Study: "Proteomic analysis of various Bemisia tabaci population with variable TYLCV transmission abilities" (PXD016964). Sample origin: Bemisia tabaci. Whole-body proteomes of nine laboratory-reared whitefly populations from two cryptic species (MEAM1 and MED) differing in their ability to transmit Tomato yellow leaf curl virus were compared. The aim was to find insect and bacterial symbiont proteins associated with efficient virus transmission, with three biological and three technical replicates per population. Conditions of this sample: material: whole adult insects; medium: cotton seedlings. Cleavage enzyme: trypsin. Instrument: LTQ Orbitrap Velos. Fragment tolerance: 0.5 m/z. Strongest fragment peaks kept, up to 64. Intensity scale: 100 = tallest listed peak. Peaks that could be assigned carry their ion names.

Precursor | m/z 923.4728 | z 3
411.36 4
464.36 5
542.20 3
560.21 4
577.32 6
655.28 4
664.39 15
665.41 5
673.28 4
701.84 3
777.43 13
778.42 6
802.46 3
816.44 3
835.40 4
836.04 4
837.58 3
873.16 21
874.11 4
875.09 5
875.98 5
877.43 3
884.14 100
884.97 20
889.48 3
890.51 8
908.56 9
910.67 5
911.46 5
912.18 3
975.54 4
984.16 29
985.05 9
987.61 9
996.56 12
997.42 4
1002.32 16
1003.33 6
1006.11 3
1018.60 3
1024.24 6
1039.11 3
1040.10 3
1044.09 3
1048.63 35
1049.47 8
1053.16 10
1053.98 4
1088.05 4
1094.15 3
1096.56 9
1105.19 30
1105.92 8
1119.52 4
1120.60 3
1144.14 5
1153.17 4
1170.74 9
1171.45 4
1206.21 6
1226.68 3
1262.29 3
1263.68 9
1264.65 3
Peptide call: no reliable match